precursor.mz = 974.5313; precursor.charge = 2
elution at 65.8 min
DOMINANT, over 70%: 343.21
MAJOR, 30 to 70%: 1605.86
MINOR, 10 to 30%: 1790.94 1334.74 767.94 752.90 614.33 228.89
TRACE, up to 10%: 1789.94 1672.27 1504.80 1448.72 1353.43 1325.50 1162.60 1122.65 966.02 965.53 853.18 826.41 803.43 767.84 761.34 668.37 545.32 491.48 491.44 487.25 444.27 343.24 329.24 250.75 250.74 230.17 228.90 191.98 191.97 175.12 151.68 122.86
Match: [TMT6plex]-VDTGK[TMT6plex]YPDGVDPAR [secure]
PTMs: a TMT 6/10/11-plex tag on the N-terminus and a TMT 6/10/11-plex tag on K5 | Formula: C80[13C]8H140N20[15N]2O27 | Calculated monoisotopic mass: 1947.0467 Da | Matched intensity: 63% | Backbone bonds with an ion: 7 of 13 | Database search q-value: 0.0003 | Stretches of unproven order: G4-Y6, P7-D8, G9-D11, P12-A13
Explained peaks:
| m/z | ion |
|---|---|
| 343.21 | y3 |
| 1605.86 | b11 |
| 614.33 | y6 |
| 1334.74 | b8 |
| 752.90 | y12²⁺ |
| 175.12 | y1 |
| 230.17 | whole tag |
| 1122.65 | b6 |
| 966.02 | precursor-NH3²⁺ |
| 444.27 | b2 |
| 826.41 | y8 |
| 1504.80 | y12 |
| 965.53 | precursor-H2O²⁺ |
| 329.24 | b1 |
| 803.43 | b11²⁺ |
| 545.32 | b3 |

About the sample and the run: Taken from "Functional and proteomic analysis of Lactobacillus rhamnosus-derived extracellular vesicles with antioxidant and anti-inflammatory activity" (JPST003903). Sample from Lacticaseibacillus rhamnosus. Sample details: strain: BS-Pro-8 (KCTC 15876BP); material: bacterial vesicles (extracellular vesicles and cell-derived vesicles, pooled); method: TMT 6-plex, nano-LC C18, Orbitrap Exploris 480; tmt channels: extracellular vesicles and cell-derived vesicles. Protein cleavage by trypsin. Fragmentation used: HCD.